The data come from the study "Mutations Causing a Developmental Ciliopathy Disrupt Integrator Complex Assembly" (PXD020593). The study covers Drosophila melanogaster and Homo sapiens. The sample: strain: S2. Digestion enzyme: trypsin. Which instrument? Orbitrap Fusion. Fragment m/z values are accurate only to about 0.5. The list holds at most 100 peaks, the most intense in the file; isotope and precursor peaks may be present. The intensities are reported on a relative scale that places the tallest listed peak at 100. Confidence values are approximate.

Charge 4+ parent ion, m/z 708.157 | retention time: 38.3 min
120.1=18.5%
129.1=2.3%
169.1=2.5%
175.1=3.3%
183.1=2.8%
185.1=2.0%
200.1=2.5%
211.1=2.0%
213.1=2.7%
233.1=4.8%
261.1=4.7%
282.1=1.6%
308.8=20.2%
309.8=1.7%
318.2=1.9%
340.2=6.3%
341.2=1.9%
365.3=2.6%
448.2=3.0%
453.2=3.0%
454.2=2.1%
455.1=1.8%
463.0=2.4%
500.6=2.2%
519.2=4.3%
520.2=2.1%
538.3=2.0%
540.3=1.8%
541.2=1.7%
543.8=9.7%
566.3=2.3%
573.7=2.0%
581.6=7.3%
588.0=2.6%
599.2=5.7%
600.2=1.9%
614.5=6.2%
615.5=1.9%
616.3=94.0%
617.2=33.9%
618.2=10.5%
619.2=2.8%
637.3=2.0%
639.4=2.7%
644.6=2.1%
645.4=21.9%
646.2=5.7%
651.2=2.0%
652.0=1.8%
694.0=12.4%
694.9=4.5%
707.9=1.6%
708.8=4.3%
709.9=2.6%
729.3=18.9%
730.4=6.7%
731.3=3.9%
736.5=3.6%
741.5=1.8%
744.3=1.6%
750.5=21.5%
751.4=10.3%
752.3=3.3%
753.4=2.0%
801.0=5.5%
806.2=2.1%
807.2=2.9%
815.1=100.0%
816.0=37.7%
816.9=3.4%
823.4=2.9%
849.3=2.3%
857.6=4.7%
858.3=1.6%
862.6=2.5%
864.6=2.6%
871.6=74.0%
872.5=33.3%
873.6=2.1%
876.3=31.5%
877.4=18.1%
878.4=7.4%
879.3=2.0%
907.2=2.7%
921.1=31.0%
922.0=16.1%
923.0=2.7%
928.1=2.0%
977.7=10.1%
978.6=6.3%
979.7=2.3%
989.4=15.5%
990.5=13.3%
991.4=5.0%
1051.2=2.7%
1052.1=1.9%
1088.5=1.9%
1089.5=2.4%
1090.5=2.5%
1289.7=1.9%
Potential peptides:
1. KAQLVVIAHDVDPLELVLFLPALC(cam)R: firm, 99%
Molecular formula: C131H217N33O34S | Backbone bonds with an ion: 15 of 24 | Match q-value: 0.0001 | Observed mass: 2828.599 Da | Residues whose order the peaks leave open: K1-A2, Q3-V6, I7-A8, H9-D12, L23-C24
Peak assignments: [(815.1, "b15++"), (616.3, "y5"), (871.6, "b16++"), (617.2, "y5 isotope"), (876.3, "y7"), (921.1, "b17++"), (645.4, "b12++"), (750.5, "b14++"), (308.8, "y5++"), (729.3, "y6"), (120.1, "imm. F"), (877.4, "y7 isotope"), (989.4, "y8"), (694.0, "b13++"), (977.7, "b18++"), (543.8, "b15+++"), (730.4, "y6 isotope"), (599.2, "y5-NH3"), (519.2, "y4"), (175.1, "y1"), (448.2, "y3"), (823.4, "b8"), (183.1, "b2-NH3"), (639.4, "b6"), (1051.2, "b19++"), (200.1, "b2"), (1289.7, "b12"), (600.2, "y5-NH3 isotope")]